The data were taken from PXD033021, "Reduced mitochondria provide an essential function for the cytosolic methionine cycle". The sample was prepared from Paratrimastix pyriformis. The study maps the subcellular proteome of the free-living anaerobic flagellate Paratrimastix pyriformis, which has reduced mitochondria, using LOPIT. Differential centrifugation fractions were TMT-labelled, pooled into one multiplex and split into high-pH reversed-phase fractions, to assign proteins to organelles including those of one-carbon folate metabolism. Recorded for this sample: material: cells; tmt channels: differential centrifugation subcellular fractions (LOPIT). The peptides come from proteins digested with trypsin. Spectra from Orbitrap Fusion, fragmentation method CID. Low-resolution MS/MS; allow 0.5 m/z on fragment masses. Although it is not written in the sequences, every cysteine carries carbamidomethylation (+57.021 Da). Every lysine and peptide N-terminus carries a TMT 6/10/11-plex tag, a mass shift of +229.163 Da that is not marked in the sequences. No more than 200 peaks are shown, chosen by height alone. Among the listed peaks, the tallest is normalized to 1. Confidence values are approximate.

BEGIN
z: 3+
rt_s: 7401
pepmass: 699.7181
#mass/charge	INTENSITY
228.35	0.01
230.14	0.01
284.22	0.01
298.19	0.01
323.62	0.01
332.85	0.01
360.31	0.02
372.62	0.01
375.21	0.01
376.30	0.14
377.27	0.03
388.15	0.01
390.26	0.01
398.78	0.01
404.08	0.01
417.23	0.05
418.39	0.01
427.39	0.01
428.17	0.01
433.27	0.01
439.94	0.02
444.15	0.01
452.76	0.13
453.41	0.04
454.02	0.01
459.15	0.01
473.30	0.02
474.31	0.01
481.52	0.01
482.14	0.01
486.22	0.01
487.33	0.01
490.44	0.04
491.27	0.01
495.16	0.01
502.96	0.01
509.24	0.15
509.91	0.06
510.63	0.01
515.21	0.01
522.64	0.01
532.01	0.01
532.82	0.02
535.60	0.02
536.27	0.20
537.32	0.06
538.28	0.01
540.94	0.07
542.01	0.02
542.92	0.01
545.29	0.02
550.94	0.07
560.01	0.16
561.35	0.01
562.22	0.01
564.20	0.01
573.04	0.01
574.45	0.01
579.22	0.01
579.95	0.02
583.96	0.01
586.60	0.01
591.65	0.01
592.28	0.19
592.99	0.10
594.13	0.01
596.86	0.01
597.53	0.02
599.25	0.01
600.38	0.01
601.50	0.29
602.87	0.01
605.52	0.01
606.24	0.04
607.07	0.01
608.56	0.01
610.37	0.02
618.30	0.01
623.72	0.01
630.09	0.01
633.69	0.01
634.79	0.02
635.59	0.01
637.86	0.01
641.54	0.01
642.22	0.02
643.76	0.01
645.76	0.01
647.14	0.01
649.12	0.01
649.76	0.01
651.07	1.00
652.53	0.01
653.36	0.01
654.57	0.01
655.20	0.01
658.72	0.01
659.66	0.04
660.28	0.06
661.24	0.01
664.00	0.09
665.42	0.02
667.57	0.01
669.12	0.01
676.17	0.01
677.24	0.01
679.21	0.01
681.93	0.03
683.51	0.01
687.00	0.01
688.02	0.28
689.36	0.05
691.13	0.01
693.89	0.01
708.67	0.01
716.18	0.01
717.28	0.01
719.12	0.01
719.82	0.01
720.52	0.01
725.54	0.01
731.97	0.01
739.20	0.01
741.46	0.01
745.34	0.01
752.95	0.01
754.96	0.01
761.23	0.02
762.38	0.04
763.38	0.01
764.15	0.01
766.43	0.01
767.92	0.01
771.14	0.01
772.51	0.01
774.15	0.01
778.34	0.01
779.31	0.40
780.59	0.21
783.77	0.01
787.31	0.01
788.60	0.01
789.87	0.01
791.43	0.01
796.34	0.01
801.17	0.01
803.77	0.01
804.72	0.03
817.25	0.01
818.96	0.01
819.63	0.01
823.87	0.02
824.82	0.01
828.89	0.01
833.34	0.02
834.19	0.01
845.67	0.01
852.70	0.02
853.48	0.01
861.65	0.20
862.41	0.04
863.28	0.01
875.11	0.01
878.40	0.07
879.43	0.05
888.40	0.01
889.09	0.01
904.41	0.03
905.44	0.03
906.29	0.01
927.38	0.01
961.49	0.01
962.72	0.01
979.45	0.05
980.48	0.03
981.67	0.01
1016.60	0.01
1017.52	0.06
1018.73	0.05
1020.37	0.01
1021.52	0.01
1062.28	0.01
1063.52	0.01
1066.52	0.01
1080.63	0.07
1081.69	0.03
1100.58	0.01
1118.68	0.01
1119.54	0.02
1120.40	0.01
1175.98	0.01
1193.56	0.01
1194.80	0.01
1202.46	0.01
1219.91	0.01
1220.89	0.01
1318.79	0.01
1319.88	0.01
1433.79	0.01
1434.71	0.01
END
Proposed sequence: SAAFLNAITTVDQCK - high
Modified residues: only the fixed ones
Calculated mass: 2096.1342 Da
Precursor mass error: -0.8 ppm
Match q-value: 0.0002
Source protein: rRNA-processing protein EFG1 (PAPYR_4074, A0ABQ8URK5)
Organism: Paratrimastix pyriformis
Observed mass: 2096.132 Da
Peak labels:
* 376.30 = y1
* 377.27 = y1 iso1
* 417.23 = b6++
* 452.76 = b7++
* 490.44 = y6++
* 509.24 = b8++
* 536.27 = y2
* 537.32 = y2 iso1
* 540.94 = y7++
* 550.94 = b9-H2O++
* 560.01 = b9++
* 601.50 = b10-H2O++
* 606.24 = b4
* 607.07 = b4 iso1
* 651.07 = b11-H2O++
* 762.38 = y4-NH3
* 763.38 = y4-NH3 iso1
* 779.31 = y4
* 833.34 = b6
* 834.19 = b6 iso1
* 861.65 = b14++
* 878.40 = y5
* 879.43 = y5 iso1
* 904.41 = b7
* 979.45 = y6
* 980.48 = y6 iso1
* 1017.52 = b8
* 1080.63 = y7
* 1081.69 = y7 iso1